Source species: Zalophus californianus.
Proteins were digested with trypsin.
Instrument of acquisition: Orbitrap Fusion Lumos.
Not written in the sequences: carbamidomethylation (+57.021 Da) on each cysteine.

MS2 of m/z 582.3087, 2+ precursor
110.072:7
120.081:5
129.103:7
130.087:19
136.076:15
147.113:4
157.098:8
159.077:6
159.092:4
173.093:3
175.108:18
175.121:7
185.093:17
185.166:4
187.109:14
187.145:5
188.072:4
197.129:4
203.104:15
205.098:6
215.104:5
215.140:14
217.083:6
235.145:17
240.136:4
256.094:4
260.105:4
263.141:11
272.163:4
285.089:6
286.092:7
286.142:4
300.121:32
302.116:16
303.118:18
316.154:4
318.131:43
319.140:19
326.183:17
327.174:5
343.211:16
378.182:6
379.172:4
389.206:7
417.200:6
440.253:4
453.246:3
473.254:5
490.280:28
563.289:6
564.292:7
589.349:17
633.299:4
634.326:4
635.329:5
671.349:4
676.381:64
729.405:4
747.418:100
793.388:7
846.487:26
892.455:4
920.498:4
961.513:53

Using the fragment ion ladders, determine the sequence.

Precursor neutral mass is 1162.603 Da (m/z 582.3087, charge state 2+).

y-ion series, C-terminus onward, starting at 19.018 (water plus a proton):
y1 175.121: +156.103 = R
y3 343.211: +168.090 = a gap (could be A + P, in either order)
y4 490.280: +147.069 = F
y5 589.349: +99.069 = V
y6 676.381: +87.032 = S
y7 747.418: +71.037 = A
y8 846.487: +99.069 = V
y9 961.513: +115.026 = D
MH+ minus the last y ion: 202.10 = a gap (could be A + M, or T + T, in either order)

Here is the b series, read from the N-terminus and starting from a proton (1.007):
b2 203.104: +202.097 = a gap (could be A + M, or T + T, in either order)
b3 318.131: +115.027 = D
b4 417.200: +99.069 = V

Result: [202.097]DVASVF[168.090]R, incomplete where a mass is shown.

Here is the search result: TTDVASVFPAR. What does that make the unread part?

202.097 Da is TT, whose residues add up to 202.095.
168.090 Da is PA, whose residues add up to 168.090.
The whole peptide comes to 1162.598 Da, against 1162.603 measured.

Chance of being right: 0.99
Annotated peaks: {"imm F": 120.081, "int. AS": 159.077, "a2": 175.108, "y1": 175.121, "b2-H2O": 185.093, "int. SV": 187.109, "b2": 203.104, "int. DV": 215.104, "int. TD": 217.083, "int. DVA": 286.142, "b3-H2O": 300.121, "int. TDV": 316.154, "b3": 318.131, "y3-NH3": 326.183, "y3": 343.211, "a4": 389.206, "b4": 417.200, "y4-NH3": 473.254, "y4": 490.280, "y5": 589.349, "y6": 676.381, "y7-H2O": 729.405, "y7": 747.418, "y8": 846.487, "y9": 961.513}